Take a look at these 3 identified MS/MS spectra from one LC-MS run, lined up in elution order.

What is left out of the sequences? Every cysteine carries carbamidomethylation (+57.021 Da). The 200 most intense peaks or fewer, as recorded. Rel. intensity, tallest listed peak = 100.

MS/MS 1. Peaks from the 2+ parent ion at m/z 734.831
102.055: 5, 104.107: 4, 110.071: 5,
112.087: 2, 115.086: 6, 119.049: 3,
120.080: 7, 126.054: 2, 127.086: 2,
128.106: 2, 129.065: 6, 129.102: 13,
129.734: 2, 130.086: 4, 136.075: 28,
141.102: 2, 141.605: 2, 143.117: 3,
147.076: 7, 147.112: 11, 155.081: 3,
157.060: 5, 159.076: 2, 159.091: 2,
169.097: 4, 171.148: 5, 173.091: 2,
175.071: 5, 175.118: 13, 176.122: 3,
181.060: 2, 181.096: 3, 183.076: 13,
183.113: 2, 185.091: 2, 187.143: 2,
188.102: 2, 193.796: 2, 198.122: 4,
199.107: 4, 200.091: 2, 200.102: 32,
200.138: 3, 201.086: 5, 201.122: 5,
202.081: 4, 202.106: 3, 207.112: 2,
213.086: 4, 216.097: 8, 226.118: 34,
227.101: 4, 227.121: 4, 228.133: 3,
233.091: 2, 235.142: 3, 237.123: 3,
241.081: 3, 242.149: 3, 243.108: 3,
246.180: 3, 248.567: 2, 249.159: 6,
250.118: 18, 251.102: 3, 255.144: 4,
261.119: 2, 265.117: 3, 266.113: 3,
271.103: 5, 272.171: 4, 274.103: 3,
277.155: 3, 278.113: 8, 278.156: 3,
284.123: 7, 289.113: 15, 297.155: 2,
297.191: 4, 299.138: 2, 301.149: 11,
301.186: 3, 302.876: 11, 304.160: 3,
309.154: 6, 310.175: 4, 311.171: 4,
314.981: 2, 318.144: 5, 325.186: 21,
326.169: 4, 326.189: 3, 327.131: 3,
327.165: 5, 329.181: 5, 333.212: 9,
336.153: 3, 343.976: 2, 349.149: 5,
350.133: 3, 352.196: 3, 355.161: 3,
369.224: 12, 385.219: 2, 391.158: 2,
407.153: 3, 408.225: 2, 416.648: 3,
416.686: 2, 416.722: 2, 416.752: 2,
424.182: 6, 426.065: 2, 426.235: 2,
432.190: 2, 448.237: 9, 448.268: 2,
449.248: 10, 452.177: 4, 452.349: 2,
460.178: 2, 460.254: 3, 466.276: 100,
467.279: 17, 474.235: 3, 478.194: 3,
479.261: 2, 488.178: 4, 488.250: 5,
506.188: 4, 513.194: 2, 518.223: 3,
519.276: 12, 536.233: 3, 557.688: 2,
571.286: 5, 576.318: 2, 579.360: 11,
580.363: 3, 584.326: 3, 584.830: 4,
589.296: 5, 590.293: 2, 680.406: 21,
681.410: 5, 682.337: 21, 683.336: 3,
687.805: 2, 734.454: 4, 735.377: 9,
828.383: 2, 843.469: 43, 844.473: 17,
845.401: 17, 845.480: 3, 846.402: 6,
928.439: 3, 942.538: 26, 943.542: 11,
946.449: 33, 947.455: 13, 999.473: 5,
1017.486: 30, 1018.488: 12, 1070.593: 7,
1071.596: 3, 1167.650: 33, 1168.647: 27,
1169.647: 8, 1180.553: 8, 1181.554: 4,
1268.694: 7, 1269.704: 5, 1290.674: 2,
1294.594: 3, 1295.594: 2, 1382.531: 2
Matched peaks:
* 129.102 = y1-H2O
* 130.086 = y1-NH3
* 136.075 = immonium Y
* 147.076 = a2
* 147.112 = y1
* 157.060 = b2-H2O
* 175.071 = b2
* 246.180 = y2
* 261.119 = a3
* 271.103 = b3-H2O
* 274.103 = int ADS
* 289.113 = b3
* 318.144 = int YAT-H2O
* 333.212 = y3
* 336.153 = int YAT
* 349.149 = int NYA
* 350.133 = int YAD
* 424.182 = a4
* 448.237 = y4
* 452.177 = b4
* 506.188 = b5-NH3
* 513.194 = int YYAD
* 519.276 = y5
* 682.337 = y6
* 683.336 = y6 13C
* 845.401 = y7
* 846.402 = y7 13C
* 928.439 = y8-H2O
* 946.449 = y8
* 947.455 = y8 13C
* 999.473 = y9-H2O
* 1017.486 = y9
* 1018.488 = y9 13C
* 1180.553 = y10
* 1181.554 = y10 13C
* 1294.594 = y11
* 1295.594 = y11 13C
Candidate peptides: {"SSNYATYYADSVK": 0.99}
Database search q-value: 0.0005
Organism: Mus musculus
Probable second peptide in the scan: AQTPQVYTIPPPR/2 at m/z 734.40, with y1 175.118, b2 200.102, y2 272.171, b3 301.149, y3 369.224, y4 466.276, y5 579.360, y6 680.406, y7 843.469, y8 942.538, y9 1070.593, y10 1167.650, y11 1268.694

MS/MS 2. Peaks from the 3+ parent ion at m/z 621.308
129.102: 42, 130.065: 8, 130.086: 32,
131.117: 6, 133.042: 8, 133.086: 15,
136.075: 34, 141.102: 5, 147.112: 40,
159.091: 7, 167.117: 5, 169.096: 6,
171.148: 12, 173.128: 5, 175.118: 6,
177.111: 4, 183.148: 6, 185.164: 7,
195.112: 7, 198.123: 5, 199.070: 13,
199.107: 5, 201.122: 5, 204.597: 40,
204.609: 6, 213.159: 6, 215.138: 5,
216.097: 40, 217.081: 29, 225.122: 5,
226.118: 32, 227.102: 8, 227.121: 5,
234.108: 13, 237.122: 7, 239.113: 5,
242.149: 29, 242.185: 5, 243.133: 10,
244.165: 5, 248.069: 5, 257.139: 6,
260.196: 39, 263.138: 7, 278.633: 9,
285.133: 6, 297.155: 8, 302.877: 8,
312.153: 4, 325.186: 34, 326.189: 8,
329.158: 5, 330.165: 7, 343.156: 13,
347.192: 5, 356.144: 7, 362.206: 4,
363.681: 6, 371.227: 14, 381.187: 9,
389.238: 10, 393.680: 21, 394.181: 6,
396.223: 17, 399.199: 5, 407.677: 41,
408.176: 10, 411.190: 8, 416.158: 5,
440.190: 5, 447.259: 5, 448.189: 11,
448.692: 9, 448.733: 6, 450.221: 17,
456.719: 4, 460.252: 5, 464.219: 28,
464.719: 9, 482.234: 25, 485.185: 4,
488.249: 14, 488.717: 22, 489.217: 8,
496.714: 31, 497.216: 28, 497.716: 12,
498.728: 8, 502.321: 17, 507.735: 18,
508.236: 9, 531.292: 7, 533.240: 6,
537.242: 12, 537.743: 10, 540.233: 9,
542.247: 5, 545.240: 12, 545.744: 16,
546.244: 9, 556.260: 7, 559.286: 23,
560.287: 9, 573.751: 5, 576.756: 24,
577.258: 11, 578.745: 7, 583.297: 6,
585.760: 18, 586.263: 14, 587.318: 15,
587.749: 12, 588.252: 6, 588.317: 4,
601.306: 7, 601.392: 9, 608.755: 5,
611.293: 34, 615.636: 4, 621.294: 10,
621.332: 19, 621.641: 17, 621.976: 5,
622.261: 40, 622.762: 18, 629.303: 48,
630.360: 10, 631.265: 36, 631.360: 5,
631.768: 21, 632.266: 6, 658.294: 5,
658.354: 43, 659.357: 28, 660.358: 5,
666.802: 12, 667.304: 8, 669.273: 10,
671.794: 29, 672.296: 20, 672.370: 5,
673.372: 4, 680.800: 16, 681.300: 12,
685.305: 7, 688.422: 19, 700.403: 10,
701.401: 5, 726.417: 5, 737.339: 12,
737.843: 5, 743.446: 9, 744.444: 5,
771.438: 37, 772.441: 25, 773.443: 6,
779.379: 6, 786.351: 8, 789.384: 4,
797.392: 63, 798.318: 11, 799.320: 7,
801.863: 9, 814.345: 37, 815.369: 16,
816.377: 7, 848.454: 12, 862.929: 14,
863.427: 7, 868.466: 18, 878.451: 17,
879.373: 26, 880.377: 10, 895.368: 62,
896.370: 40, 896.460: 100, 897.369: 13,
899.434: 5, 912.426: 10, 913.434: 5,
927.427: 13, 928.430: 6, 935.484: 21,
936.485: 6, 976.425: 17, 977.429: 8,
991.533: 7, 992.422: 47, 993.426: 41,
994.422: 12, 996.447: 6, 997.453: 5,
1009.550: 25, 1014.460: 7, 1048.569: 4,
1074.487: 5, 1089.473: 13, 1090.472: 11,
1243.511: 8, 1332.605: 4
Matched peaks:
* 129.102 = y1-H2O
* 130.086 = y1-NH3
* 133.042 = immonium C(cam)
* 147.112 = y1
* 242.185 = y2-H2O
* 257.139 = a2
* 260.196 = y2
* 278.633 = b4++
* 285.133 = b2
* 312.153 = int ELS-H2O
* 330.165 = int ELS
* 343.156 = b5++
* 371.227 = y3-H2O
* 389.238 = y3
* 407.677 = b6++
* 408.176 = b6++ 13C
* 464.219 = b7++
* 464.719 = b7++ 13C
* 498.728 = b8-H2O++
* 502.321 = y4
* 507.735 = b8++
* 508.236 = b8++ 13C
* 556.260 = b4
* 578.745 = b9-H2O++
* 587.749 = b9++
* 588.252 = b9++ 13C
* 601.392 = y5
* 615.636 = prec-NH3+++
* 631.265 = b10++
* 631.768 = b10++ 13C
* 632.266 = b10++ 13C2
* 671.794 = b11-H2O++
* 672.296 = b11-H2O++ 13C
* 680.800 = b11++
* 681.300 = b11++ 13C
* 685.305 = b5
* 688.422 = y6
* 737.339 = b12++
* 737.843 = b12++ 13C
* 786.351 = a6
* 801.863 = b13++
* 814.345 = b6
* 848.454 = y7
* 862.929 = y14++
* 863.427 = y14++ 13C
* 899.434 = a7
* 927.427 = b7
* 928.430 = b7 13C
* 935.484 = y8
* 936.485 = y8 13C
* 996.447 = b8-H2O
* 997.453 = b8-H2O 13C
* 1014.460 = b8
* 1048.569 = y9
* 1243.511 = b10-H2O
Candidate peptides: {"HFRDEELSCSVLELK": 0.99}
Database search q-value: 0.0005

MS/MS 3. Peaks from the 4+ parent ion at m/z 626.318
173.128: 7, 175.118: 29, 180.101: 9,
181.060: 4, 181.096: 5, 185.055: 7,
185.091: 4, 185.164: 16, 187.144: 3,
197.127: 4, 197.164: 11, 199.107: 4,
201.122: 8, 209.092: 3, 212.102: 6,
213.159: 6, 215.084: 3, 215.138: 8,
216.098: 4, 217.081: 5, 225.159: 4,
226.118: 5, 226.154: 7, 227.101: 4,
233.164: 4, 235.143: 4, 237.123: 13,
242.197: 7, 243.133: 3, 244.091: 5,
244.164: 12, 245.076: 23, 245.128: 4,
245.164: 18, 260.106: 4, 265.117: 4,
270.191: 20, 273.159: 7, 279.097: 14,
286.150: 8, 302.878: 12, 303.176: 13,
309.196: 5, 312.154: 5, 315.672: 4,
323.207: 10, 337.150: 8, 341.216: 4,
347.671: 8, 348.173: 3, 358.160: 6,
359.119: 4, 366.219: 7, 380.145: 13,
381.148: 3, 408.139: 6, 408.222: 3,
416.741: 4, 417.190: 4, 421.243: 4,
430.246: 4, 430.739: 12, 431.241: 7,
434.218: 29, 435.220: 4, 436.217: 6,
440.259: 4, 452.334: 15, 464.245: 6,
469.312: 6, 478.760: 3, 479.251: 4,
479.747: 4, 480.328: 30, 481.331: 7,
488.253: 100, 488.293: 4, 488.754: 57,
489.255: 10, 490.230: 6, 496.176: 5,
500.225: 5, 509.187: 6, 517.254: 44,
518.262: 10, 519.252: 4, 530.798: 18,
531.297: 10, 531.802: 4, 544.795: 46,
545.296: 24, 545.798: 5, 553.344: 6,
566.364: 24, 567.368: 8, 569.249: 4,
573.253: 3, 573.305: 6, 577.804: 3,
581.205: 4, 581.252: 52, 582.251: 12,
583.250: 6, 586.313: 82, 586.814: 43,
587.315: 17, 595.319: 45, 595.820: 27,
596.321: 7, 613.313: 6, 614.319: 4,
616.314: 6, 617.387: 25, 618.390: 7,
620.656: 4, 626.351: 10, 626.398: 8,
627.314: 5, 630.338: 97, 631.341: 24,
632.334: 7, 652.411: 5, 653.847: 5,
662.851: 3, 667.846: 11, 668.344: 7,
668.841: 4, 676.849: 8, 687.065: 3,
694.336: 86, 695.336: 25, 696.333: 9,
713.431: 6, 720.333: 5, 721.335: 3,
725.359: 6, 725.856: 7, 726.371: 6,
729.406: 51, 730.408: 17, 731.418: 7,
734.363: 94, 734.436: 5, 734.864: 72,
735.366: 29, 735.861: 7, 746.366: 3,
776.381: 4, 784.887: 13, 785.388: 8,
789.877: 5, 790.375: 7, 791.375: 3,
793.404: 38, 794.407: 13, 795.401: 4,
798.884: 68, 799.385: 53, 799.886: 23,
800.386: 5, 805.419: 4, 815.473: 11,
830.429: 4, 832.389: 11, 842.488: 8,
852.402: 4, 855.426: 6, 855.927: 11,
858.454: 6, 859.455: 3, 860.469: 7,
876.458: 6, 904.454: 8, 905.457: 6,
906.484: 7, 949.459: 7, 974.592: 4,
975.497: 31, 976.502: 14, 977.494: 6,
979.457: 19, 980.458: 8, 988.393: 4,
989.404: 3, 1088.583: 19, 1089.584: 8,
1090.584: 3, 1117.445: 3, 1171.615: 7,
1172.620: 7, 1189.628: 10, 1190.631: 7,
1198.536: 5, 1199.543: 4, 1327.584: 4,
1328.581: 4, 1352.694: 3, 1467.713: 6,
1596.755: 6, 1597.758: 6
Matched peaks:
* 175.118 = y1
* 185.164 = int LV-CO
* 187.144 = int IT-CO
* 197.127 = int IT-H2O
* 213.159 = int LV
* 215.138 = int IT
* 216.098 = int NE-CO
* 217.081 = int ED-CO
* 237.123 = int TY-CO
* 242.197 = a2
* 243.133 = int EL
* 244.091 = int NE
* 245.076 = int ED
* 260.106 = int MQ
* 265.117 = int TY
* 270.191 = b2
* 279.097 = int YD
* 286.150 = y2-NH3
* 303.176 = y2
* 309.196 = b5++
* 315.672 = y5-CH4SO++
* 347.671 = y5++
* 348.173 = y5++ 13C
* 358.160 = int EDI
* 359.119 = int NED
* 366.219 = b6++
* 380.145 = int TYD
* 381.148 = int HNE
* 408.139 = int YDE
* 417.190 = y3-NH3
* 430.739 = b7++
* 431.241 = b7++ 13C
* 434.218 = y3
* 435.220 = y3 13C
* 452.334 = a4
* 479.251 = b8-H2O++
* 480.328 = b4
* 481.331 = b4 13C
* 488.253 = b8++
* 488.754 = b8++ 13C
* 489.255 = b8++ 13C2
* 496.176 = int HNED
* 509.187 = int TYDE
* 517.254 = y4-CH4SO
* 518.262 = y4-CH4SO 13C
* 544.795 = b9++
* 545.296 = b9++ 13C
* 545.798 = b9++ 13C2
* 581.252 = y4
* 582.251 = y4 13C
* 583.250 = y4 13C2
* 586.313 = b10-H2O++
* 586.814 = b10-H2O++ 13C
* 587.315 = b10-H2O++ 13C2
* 595.319 = b10++
* 595.820 = b10++ 13C
* 596.321 = b10++ 13C2
* 617.387 = b5
* 618.390 = b5 13C
* 630.338 = y5-CH4SO
* 631.341 = y5-CH4SO 13C
* 667.846 = b11-H2O++
* 668.344 = b11-H2O++ 13C
* 668.841 = b11-H2O++ 13C2
* 676.849 = b11++
* 694.336 = y5
* 695.336 = y5 13C
* 696.333 = y5 13C2
* 725.359 = b12-H2O++
* 725.856 = b12-NH3++
* 729.406 = y6-CH4SO
* 730.408 = y6-CH4SO 13C
* 731.418 = y6-CH4SO 13C2
* 734.363 = b12++
* 734.864 = b12++ 13C
* 735.366 = b12++ 13C2
* 776.381 = y6-NH3
* 789.877 = b13-H2O++
* 790.375 = b13-NH3++
* 793.404 = y6
* 794.407 = y6 13C
* 798.884 = b13++
* 799.385 = b13++ 13C
* 799.886 = b13++ 13C2
* 800.386 = b13++ 13C3
* 842.488 = y7-CH4SO
* 855.426 = b14++
* 855.927 = b14++ 13C
* 860.469 = b7
* 906.484 = y7
* 975.497 = b8
* 976.502 = b8 13C
* 1088.583 = b9
* 1089.584 = b9 13C
* 1090.584 = b9 13C2
* 1171.615 = b10-H2O
* 1172.620 = b10-H2O 13C
* 1189.628 = b10
* 1190.631 = b10 13C
* 1352.694 = b11
* 1467.713 = b12
* 1596.755 = b13
* 1597.758 = b13 13C
Candidate peptides: {"RIPIHNEDITYDELVLM(ox)MQR": 0.95}
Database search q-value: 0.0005
Organism: Mus musculus

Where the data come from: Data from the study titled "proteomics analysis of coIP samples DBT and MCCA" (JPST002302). Species: Mus musculus. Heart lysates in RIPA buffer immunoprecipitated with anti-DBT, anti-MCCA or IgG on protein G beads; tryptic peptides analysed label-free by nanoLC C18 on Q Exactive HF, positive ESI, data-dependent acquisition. Conditions of this sample: genotype: wild type; treatment: anti-MCCA antibody pull-down. The proteins had been digested by trypsin. The peptide ions were fragmented by HCD.